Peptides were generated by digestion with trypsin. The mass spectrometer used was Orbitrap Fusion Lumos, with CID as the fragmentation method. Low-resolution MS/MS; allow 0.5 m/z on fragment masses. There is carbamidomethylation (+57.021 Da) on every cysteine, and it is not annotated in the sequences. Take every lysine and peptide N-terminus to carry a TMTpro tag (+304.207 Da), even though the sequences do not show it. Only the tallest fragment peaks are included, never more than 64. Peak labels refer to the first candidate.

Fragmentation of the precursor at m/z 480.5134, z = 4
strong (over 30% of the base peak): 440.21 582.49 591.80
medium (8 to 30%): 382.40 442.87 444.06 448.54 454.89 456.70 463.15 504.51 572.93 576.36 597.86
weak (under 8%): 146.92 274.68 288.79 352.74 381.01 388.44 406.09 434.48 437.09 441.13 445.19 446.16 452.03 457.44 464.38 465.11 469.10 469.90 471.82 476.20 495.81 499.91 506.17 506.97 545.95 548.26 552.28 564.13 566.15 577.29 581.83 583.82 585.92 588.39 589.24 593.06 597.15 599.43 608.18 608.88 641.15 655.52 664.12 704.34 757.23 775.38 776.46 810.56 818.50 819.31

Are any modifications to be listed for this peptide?
Nope.

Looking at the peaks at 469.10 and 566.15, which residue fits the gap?
The step is 97.05; proline (P) has residue mass 97.05 and matches it.

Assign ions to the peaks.
- y1 +Q, 146.92
- y5, 469.10
- y6 +P, 566.15
- y8++ +WR, 454.89
- y9++ +V, 504.51
- y10++ +H, 572.93
- y10+++, 382.40
- y11++ +A, 608.18
- y12+++ +Q, 448.54
- b2 +TG, 463.15
- b3 +L, 576.36
- b4 +Q, 704.34
- b5 +A, 775.38
- b6++ +H, 456.70
- b7++ +V, 506.17
- b13++, 818.50
- b14+++ +H, 591.80
- b3 isotope, 577.29
- b5 isotope, 776.46

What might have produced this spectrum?
TGLQAHVWRPGAGHQ - 0.99